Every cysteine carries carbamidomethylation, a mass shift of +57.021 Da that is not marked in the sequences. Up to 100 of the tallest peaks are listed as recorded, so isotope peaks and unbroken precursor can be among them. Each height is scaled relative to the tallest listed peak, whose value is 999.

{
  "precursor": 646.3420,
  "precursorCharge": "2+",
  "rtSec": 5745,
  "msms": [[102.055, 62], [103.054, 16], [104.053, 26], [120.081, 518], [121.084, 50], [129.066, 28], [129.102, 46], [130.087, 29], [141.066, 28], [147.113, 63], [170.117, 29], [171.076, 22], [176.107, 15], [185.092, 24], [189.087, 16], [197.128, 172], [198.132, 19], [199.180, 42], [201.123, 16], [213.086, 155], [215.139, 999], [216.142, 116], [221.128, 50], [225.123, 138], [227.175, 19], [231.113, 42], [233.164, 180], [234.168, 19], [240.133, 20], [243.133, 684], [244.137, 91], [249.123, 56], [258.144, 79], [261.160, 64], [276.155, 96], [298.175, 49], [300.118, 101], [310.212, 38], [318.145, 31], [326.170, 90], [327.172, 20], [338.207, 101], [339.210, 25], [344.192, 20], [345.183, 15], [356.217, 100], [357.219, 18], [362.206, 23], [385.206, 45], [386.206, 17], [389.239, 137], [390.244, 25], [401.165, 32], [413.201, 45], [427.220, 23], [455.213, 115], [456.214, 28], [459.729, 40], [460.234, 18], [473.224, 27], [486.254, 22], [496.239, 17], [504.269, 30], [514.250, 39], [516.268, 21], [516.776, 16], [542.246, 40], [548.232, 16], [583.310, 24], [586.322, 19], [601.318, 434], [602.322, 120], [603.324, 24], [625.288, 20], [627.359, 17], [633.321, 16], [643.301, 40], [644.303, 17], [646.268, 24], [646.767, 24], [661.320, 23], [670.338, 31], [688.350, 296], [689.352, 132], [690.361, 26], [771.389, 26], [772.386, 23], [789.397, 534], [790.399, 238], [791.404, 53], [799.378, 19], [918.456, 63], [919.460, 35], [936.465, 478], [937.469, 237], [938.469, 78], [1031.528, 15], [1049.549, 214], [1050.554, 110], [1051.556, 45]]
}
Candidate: ELLFTSPDIEK
Certainty: 99%
Molecular formula: C59H94N12O20 | Monoisotopic mass: 1290.6707 Da | Share of listed intensity explained: 89% | Backbone bonds with an ion: 9 of 10 | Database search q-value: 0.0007 | Protein: Fructose-bisphosphate aldolase (D9Q98_009791, A0A9D4TF04) | Protein positions: 62-72 | Taxon: Chlorella vulgaris | Measured neutral mass: 1290.669 Da | Stretches of unproven order: E1-L2
Peaks accounted for: 215.139 a2; 243.133 b2; 789.397 y7; 120.081 imm. F; 936.465 y8; 601.318 y5; 688.350 y6; 790.399 y7 M+1; 937.469 y8 M+1; 1049.549 y9; 233.164 int LF-CO; 213.086 int PD; 225.123 b2-H2O; 389.239 y3; 689.352 y6 M+1; 602.322 y5 M+1; 216.142 a2 M+1; 455.213 int PDIE; 1050.554 y9 M+1; 338.207 b3-H2O; 300.118 int SPD; 356.217 b3; 276.155 y2; 244.137 b2 M+1; 326.170 int PDI; 258.144 y2-H2O; 938.469 y8 M+2; 261.160 int LF; 147.113 y1; 918.456 y8-H2O; 102.055 a1; 249.123 int FT; 791.404 y7 M+2; 121.084 imm. F M+1; 221.128 int FT-CO; 129.102 y1-H2O; 1051.556 y9 M+2; 413.201 int SPDI; 199.180 int LL-CO; 231.113 int FT-H2O; 459.729 y8-H2O++; 919.460 y8-H2O M+1; 401.165 int TSPD; 670.338 y6-H2O; 504.269 y4; 130.087 y1-NH3; 456.214 int PDIE M+1; 771.389 y7-H2O; 690.361 y6 M+2; 390.244 y3 M+1; 339.210 b3-H2O M+1; 185.092 int SP; 583.310 y5-H2O; 603.324 y5 M+2; 362.206 int LFT; 772.386 y7-H2O M+1; 486.254 y4-H2O; 171.076 int TS-H2O; 516.268 y9-H2O++; 327.172 int PDI M+1; 234.168 int LF-CO M+1; 227.175 int LL; 586.322 b5-H2O; 357.219 b3 M+1; 460.234 y8-H2O++ M+1; 189.087 int TS

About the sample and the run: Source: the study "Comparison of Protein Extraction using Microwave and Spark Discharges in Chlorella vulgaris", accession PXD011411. The sample analysed here came from Chlorella vulgaris. The sample: material: whole cells; treatment: spark discharge; extract: pellet; time: directly processed. The digesting enzyme was trypsin. Mass spectrometer: Q Exactive. Fragmentation method: HCD.